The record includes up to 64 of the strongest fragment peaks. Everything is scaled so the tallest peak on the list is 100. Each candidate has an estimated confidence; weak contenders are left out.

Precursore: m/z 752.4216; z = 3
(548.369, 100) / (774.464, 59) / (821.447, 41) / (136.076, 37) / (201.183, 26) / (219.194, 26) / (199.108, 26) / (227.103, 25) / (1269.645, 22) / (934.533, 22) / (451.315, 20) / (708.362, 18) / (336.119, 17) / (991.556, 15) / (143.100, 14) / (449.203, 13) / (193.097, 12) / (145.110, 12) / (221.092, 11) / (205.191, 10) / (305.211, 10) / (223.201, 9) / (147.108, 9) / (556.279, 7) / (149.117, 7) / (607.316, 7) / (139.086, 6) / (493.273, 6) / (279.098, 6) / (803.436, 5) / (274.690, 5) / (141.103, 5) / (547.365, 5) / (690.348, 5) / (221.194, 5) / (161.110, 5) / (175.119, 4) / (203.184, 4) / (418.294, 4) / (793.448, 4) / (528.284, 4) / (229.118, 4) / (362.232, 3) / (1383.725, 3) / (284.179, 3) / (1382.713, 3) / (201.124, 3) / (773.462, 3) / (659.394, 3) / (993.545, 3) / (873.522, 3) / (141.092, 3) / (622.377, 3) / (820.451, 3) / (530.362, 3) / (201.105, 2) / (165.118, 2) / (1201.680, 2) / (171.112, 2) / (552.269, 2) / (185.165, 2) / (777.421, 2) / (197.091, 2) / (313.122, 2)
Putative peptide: [iTRAQ8plex]-GMNTLIGYDLVPEPK[iTRAQ8plex]
ID confidence: 99%
Modifications: an iTRAQ 8-plex tag on the N-terminus and an iTRAQ 8-plex tag on K15 | Calculated mass: 2254.2493 Da | Cleavages seen: 12 of 14 | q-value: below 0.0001
Annotated peaks:
(548.369, 100) y2+ / (774.464, 59) y4+ / (821.447, 41) b5+ / (136.076, 37) Imm-Y / (201.183, 26) ? / (219.194, 26) ? / (199.108, 26) internal PE-CO / (227.103, 25) internal PE / (1269.645, 22) b9+ / (934.533, 22) b6+ / (451.315, 20) y1+ / (708.362, 18) b4+ / (336.119, 17) internal GYD / (991.556, 15) b7+ / (143.100, 14) ? / (449.203, 13) internal IGYD / (193.097, 12) internal GY-CO / (145.110, 12) ? / (221.092, 11) internal GY / (205.191, 10) ? / (305.211, 10) whole tag / (223.201, 9) ? / (147.108, 9) ? / (556.279, 7) ? / (149.117, 7) ? / (607.316, 7) b3+ / (139.086, 6) ? / (493.273, 6) b2+ / (279.098, 6) internal YD / (803.436, 5) b5-H2O+ / (274.690, 5) y2++ / (141.103, 5) ? / (547.365, 5) ? / (690.348, 5) b4-H2O+ / (221.194, 5) ? / (161.110, 5) ? / (175.119, 4) ? / (203.184, 4) ? / (418.294, 4) ? / (793.448, 4) a5+ / (528.284, 4) ? / (229.118, 4) internal DL / (362.232, 3) b1+ / (1383.725, 3) b10+ isotope / (284.179, 3) ? / (1382.713, 3) b10+ / (201.124, 3) internal DL-CO / (773.462, 3) ? / (659.394, 3) y3-H2O+ / (993.545, 3) ? / (873.522, 3) y5+ / (141.092, 3) ? / (622.377, 3) ? / (820.451, 3) ? / (530.362, 3) y2-H2O+ / (201.105, 2) ? / (165.118, 2) ? / (1201.680, 2) ? / (171.112, 2) internal IG / (552.269, 2) ? / (185.165, 2) ? / (777.421, 2) ? / (197.091, 2) ? / (313.122, 2) ?

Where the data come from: The material is from Acanthochromis polyacanthus. Proteolysis was carried out with trypsin. The measurements were made on Q Exactive HF.